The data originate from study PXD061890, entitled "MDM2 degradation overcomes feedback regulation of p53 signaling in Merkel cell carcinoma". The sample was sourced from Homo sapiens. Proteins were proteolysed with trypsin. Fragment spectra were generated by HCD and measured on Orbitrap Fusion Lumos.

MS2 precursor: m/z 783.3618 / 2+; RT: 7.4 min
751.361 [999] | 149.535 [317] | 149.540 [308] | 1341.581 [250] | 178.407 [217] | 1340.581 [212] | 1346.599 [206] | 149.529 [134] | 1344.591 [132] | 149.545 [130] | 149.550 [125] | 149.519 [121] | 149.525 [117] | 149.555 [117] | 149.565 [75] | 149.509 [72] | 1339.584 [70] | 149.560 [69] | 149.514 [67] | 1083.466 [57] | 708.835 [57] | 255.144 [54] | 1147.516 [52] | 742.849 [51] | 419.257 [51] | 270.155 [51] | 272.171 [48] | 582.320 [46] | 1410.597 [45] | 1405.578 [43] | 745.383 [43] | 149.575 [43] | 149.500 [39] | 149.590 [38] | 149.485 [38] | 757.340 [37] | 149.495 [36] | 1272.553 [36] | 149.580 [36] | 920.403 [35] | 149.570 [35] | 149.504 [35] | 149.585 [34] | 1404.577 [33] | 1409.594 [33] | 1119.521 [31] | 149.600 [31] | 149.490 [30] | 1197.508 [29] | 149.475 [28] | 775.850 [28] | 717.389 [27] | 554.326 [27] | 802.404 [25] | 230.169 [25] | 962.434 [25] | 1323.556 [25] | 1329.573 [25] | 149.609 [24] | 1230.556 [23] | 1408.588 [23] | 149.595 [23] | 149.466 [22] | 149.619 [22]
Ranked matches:
1) [+304.2071]-NYYGC[+57.0215]GQM[+15.9949]PR (strong, 90%)
PTMs: a TMTpro tag on the N-terminus, carbamidomethylation on C5 and oxidation on M8
Chemical formula: C60[13C]7H101N17[15N]2O20S2
Matched intensity: 30%
Bond coverage: 7 of 9
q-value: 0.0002
Source protein: Beta-1,4-galactosyltransferase 5 (B4GALT5, O43286)
Position in protein: 244-253
Protein's organism: Homo sapiens
Labelled peaks:
* 272.171 = y2 +PR
* 419.257 = b1 +[+304.2071]-N
* 582.320 = b2 +Y
* 745.383 = b3 +Y
* 802.404 = b4 +G
* 962.434 = b5 +C[+57.0215]
* 1147.516 = b7 +GQ
* 255.144 = y2-NH3
* 757.340 = y7-CH4SO
* 920.403 = y8-CH4SO
* 1083.466 = y9-CH4SO
* 1230.556 = b8-CH4SO
* 554.326 = a2
* 717.389 = a3
* 1119.521 = a7
* 751.361 = precursor-CH4SO++